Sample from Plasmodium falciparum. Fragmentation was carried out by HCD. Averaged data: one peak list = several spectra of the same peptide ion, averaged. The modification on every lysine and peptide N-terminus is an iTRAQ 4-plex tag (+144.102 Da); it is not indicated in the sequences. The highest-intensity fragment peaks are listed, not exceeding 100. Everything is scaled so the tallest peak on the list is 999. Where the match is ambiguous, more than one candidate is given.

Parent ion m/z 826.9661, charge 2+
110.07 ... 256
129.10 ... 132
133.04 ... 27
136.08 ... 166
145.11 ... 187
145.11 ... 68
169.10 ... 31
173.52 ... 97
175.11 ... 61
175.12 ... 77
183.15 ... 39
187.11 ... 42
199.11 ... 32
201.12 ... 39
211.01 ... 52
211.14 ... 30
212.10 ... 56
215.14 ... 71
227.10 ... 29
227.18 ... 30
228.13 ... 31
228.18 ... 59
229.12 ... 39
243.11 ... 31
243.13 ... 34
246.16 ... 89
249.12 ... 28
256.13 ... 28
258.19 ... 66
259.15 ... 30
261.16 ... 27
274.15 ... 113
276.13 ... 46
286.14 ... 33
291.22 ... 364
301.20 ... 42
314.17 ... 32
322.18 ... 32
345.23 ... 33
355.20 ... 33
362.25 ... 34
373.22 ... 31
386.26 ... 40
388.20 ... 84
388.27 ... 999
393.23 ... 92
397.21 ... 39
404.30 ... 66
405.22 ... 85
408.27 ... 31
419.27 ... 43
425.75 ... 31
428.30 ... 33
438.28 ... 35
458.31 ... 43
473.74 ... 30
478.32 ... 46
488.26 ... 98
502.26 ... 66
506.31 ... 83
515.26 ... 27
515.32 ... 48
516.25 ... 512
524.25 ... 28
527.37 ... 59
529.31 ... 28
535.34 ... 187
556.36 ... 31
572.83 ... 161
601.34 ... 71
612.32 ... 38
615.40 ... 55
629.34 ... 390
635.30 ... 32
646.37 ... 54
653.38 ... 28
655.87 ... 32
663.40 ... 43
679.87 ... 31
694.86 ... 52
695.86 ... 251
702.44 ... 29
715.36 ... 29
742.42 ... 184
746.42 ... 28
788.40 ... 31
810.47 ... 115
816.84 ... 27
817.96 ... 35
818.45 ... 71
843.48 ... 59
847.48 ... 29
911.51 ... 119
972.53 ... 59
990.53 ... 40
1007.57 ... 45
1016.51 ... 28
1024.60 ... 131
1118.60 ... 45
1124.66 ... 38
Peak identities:
  291.22 y1 +K
  388.27 y2 +P
  535.34 y3 +F
  663.40 y4 +Q
  810.47 y5 +F
  911.51 y6 +T
  1024.60 y7 +L
  274.15 b1 +E
  388.20 b2 +N
  516.25 b3 +Q
  629.34 b4 +I
  742.42 b5 +L
  843.48 b6 +T
  990.53 b7 +F
  1118.60 b8 +Q
  646.37 y4-17
  1007.57 y7-17
  612.32 b4-17
  972.53 b7-18
  246.16 a1
  488.26 a3
  601.34 a4
  817.96 precursor-18(2+)
  818.45 precursor-17(2+)
  215.14 internal-LT
  227.18 internal-IL
  243.11 internal-NQ
  249.12 internal-TF
  276.13 internal-FQ
  524.25 internal-TFQF
  145.11 tag ion
Best match: ENQILTFQFPK
How sure: 0.99
Alternative assignments: none
Molecular formula: C72[13C]6H121N17[15N]2O20
Calculated mass: 1651.9177 Da
Bonds covered: 10 of 10
Stretches of unproven order: none